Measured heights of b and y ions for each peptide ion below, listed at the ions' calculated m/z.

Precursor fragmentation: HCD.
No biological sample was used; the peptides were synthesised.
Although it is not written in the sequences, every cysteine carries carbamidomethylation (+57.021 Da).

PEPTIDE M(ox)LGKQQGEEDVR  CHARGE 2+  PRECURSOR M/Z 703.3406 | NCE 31
175.119 12 y1
261.127 20 b2
274.187 100 y2
318.148 8 b3
389.214 4 y3
446.243 5 b4
480.723 1 y8^2+
518.257 6 y4
544.770 6 y9^2+
566.751 2 b10^2+
573.281 20 y10^2+
574.302 7 b5
629.823 8 y11^2+
647.299 3 y5
702.360 5 b6
704.321 28 y6
832.380 25 y7
888.424 2 b8
960.438 34 y8
1088.533 7 y9
1132.494 23 b10
1145.555 26 y10
1231.562 2 b11
1258.639 3 y11

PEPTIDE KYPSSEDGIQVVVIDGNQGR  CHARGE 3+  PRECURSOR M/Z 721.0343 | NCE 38
175.119 20 y1
232.140 7 y2
292.166 9 b2
360.199 2 y3
432.690 2 b8^2+
474.242 3 y4
489.232 2 b9^2+
531.263 100 y5
553.262 2 b10^2+
646.290 56 y6
759.374 62 y7
807.352 6 b7
858.443 64 y8
864.373 30 b8
957.511 31 y9
977.457 26 b9
1056.580 11 y10
1105.516 24 b10
1204.584 12 b11

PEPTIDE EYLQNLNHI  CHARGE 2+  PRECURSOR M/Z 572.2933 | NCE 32
132.102 26 y1
269.161 95 y2
293.113 67 b2
383.204 55 y3
496.288 27 y4
610.331 100 y5
738.389 72 y6
851.473 70 y7

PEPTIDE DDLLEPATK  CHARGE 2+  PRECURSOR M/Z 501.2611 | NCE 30
147.113 21 y1
231.061 40 b2
248.160 15 y2
319.198 4 y3
344.145 42 b3
416.250 96 y4
457.229 5 b4
545.293 63 y5
658.377 100 y6
754.362 8 b7
771.461 41 y7

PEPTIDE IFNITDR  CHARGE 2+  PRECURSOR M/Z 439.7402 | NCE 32
175.119 25 y1
261.160 11 b2
290.146 3 y2
375.203 5 b3
391.194 19 y3
504.278 23 y4
618.321 100 y5
765.389 55 y6

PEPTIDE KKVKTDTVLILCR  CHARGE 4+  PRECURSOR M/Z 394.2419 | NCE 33
129.102 50 b2^2+
175.119 39 y1
224.620 6 y3^2+
257.197 4 b2
281.163 2 y4^2+
335.150 51 y2
350.721 2 b6^2+
356.266 7 b3
401.245 12 b7^2+
448.234 100 y3
450.779 27 b8^2+
507.321 15 b9^2+
561.318 32 y4
659.382 2 y11^2+
674.402 7 y5
700.435 3 b6
801.483 4 b7
900.551 7 b8
1013.635 3 b9

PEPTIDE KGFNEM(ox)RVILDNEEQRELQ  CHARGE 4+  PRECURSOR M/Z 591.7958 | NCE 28
147.076 100 y1
260.160 9 y2
489.745 3 b8^2+
545.304 10 y4
546.287 26 b9^2+
576.278 3 b5
602.829 13 b10^2+
659.327 11 b16^3+
660.342 37 b11^2+
673.363 34 y5
702.341 56 b17^3+
717.364 47 b12^2+
740.036 91 b18^3+
781.885 36 b13^2+
802.405 19 y6
846.406 6 b14^2+